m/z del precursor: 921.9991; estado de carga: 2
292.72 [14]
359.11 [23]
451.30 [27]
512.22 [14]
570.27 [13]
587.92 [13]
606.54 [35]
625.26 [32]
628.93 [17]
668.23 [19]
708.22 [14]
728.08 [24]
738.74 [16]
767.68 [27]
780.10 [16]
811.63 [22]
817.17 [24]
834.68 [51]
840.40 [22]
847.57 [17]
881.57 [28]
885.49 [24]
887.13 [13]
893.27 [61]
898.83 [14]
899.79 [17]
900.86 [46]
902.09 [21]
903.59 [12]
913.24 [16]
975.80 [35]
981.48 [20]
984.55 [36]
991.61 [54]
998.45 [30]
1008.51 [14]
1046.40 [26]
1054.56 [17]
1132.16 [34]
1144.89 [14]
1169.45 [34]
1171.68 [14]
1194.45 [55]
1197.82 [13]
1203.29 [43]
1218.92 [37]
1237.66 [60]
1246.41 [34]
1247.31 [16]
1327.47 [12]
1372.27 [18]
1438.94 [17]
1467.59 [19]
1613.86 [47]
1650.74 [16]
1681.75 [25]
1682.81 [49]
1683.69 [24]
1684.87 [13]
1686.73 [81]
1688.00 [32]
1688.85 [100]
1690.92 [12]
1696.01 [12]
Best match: [+304.2071]-ATETQGVNLLYSSR
Confidence: 99%
Alternatives: n/a
Calculated monoisotopic mass: 1841.9808 Da
Matched intensity: 16%
Cleavages seen: 6 of 13
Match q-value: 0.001
Neutral mass: 1841.984 Da
Ion assignments:
292.72 [14] ?
359.11 [23] ?
451.30 [27] ?
512.22 [14] y4
570.27 [13] ?
587.92 [13] ?
606.54 [35] b3
625.26 [32] y5
628.93 [17] ?
668.23 [19] ?
708.22 [14] ?
728.08 [24] ?
738.74 [16] ?
767.68 [27] ?
780.10 [16] ?
811.63 [22] ?
817.17 [24] ?
834.68 [51] ?
840.40 [22] ?
847.57 [17] ?
881.57 [28] ?
885.49 [24] ?
887.13 [13] ?
893.27 [61] ?
898.83 [14] ?
899.79 [17] ?
900.86 [46] ?
902.09 [21] ?
903.59 [12] ?
913.24 [16] precursor-H2O++
975.80 [35] ?
981.48 [20] ?
984.55 [36] ?
991.61 [54] b7
998.45 [30] ?
1008.51 [14] y9
1046.40 [26] ?
1054.56 [17] ?
1132.16 [34] ?
1144.89 [14] ?
1169.45 [34] ?
1171.68 [14] ?
1194.45 [55] ?
1197.82 [13] ?
1203.29 [43] ?
1218.92 [37] b9
1237.66 [60] y11
1246.41 [34] ?
1247.31 [16] ?
1327.47 [12] ?
1372.27 [18] ?
1438.94 [17] ?
1467.59 [19] y13
1613.86 [47] ?
1650.74 [16] ?
1681.75 [25] ?
1682.81 [49] ?
1683.69 [24] ?
1684.87 [13] ?
1686.73 [81] ?
1688.00 [32] ?
1688.85 [100] ?
1690.92 [12] ?
1696.01 [12] ?

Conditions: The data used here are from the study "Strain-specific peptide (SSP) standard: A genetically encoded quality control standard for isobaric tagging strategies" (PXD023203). Sample origin: Mus musculus. Mouse liver proteins digested with trypsin, peptides labelled with TMTpro 16-plex, pooled 1:1 across channels, C18 SPE; Orbitrap Eclipse LC-MS with hrMS2, SPS-MS3 or RTS-MS3 acquisition, with or without FAIMS. Sample details: material: liver; mixed channels: liver from 8 mouse strains (129S1/SvImJ, A/J, C57BL/6J, CAST/EiJ, NOD/ShiLtJ, NZO/HlLtJ, PWK/PhJ, WSB/EiJ). The protease used was trypsin. Fragmentation: CID; instrument: Orbitrap Eclipse. Expect fragment mass errors of up to 0.5 m/z.